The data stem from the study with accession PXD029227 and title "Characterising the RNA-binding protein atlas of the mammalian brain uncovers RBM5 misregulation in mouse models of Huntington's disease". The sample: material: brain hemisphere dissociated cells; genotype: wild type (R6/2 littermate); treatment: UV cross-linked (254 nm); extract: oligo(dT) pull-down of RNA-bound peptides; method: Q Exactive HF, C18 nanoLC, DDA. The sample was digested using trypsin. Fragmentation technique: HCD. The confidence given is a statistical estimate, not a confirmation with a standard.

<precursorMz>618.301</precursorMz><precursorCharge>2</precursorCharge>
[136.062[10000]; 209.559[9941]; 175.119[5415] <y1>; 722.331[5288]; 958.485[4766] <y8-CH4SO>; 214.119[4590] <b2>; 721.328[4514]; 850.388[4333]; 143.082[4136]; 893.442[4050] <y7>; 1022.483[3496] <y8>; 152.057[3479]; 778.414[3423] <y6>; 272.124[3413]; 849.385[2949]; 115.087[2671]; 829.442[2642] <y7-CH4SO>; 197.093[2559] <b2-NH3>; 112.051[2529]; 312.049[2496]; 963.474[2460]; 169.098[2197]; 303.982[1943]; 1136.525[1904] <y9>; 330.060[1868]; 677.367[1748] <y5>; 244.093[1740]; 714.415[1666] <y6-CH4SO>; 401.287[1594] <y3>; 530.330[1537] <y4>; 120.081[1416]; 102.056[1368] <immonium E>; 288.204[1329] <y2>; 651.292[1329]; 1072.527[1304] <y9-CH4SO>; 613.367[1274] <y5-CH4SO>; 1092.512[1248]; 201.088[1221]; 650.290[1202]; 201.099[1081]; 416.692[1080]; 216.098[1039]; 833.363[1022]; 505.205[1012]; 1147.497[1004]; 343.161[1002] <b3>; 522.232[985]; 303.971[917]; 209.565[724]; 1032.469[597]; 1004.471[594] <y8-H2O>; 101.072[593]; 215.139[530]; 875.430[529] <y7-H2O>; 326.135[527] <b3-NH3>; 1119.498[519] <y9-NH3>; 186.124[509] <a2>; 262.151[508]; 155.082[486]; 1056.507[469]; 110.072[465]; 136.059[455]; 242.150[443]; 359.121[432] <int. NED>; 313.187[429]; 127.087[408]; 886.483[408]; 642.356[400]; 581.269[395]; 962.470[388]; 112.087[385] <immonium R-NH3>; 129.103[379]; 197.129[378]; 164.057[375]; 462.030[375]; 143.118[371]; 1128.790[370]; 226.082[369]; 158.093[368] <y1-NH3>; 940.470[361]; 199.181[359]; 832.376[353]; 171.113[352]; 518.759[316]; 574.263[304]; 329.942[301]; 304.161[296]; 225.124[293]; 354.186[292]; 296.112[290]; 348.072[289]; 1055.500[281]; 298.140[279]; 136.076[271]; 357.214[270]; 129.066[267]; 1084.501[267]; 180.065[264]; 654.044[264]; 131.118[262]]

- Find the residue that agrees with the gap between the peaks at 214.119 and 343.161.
  The match is glutamate (E): gap 129.042, residue mass 129.043.

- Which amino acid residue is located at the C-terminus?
  Arginine (R).

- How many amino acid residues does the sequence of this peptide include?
  10 residues.

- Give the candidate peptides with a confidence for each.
  VNEDTM[Oxidation]ELIR - 99%